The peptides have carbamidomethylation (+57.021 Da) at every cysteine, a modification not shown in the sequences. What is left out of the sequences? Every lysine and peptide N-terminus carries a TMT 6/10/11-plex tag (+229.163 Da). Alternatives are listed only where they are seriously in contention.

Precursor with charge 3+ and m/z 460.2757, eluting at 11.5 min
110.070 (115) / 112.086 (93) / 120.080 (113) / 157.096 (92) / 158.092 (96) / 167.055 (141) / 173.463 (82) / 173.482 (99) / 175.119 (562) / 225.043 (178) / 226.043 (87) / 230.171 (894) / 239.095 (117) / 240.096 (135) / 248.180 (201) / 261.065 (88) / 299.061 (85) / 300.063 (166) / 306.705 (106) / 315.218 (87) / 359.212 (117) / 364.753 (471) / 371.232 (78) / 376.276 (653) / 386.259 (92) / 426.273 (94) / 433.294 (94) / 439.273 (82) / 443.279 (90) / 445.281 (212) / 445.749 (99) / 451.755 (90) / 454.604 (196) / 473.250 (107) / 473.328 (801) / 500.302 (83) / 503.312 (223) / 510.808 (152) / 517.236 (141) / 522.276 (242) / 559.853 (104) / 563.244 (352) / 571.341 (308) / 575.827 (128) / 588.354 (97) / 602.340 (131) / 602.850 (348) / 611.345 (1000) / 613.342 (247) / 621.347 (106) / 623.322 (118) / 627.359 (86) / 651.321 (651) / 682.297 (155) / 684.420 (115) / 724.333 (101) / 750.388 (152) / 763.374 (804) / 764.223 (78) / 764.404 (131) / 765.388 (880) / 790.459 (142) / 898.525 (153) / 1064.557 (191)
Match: EYEVPKR (fairly confident, 95%)
Mods: only the fixed ones
Calculated mass: 1377.8022 Da
Precursor mass error: +2.2 ppm
Bonds covered: 5 of 6
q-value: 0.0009
Precursor neutral mass: 1377.805 Da
Identified fragments: 112.086 imm R-NH3, 158.092 y1-NH3, 175.119 y1, 230.171 intact tag, 306.705 y3-NH3^2, 315.218 y3^2, 359.212 b1, 364.753 y4^2, 454.604 precursor-NH3^3, 510.808 y6^2, 522.276 b2, 602.850 b6^2, 623.322 a3, 651.321 b3, 750.388 b4

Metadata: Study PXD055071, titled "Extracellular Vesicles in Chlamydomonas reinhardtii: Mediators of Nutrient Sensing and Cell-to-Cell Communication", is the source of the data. The sample originates from Chlamydomonas reinhardtii. Cells grown in TAP or nitrogen-free TAP under continuous light at 25 °C; extracellular vesicles isolated from culture medium and proteins analysed by LC-MS/MS on an Orbitrap Fusion. Sample details: material: extracellular vesicles from culture medium. Proteolysis was carried out with trypsin. Instrument: Orbitrap Fusion (fragmentation by HCD).